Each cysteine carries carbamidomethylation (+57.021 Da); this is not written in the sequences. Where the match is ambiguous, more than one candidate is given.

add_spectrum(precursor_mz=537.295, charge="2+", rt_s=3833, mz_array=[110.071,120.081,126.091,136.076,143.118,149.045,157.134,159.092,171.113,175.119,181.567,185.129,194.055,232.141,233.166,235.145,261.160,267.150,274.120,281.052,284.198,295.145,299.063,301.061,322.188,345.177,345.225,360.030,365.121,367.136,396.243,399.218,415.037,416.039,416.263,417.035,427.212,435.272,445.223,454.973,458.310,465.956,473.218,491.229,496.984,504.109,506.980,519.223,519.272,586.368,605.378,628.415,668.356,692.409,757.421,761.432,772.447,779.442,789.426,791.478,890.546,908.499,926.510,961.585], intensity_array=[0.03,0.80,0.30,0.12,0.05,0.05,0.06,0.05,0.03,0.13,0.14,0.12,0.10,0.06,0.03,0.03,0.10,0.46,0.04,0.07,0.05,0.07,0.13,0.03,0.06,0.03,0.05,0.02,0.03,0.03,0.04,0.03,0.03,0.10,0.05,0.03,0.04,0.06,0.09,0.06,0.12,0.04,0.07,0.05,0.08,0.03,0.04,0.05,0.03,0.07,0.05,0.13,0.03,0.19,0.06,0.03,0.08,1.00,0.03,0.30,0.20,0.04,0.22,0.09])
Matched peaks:
779.442	y(6)
120.081	F immonium
267.150	a(2)
126.091	K(ac)-NH3 immonium
926.510	y(7)
692.409	y(5)
175.119	y(1)
261.160	internal LF
295.145	b(2)
322.188	y(2)
435.272	y(3)
284.198	internal K(ac)L
143.118	K(ac) immonium
605.378	y(4)
908.499	y(7)-H2O
345.177	internal SSK(ac)
761.432	y(6)-H2O
233.166	internal LF-CO
Sequence: FFSSK(ac)LFR [99%]
PTMs: acetylation on K5 | Chemical formula: C53H76N12O12 | Matched intensity: 53% | Cleavages seen: 7 of 7 | Neutral mass: 1072.575 Da

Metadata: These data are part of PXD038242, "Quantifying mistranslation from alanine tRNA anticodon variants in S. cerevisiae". The origin of the sample is Saccharomyces cerevisiae. Conditions of this sample: material: cells; medium: medium lacking leucine and uracil. The proteins were cleaved with trypsin. MS2 spectra: HCD, acquired on Orbitrap Eclipse.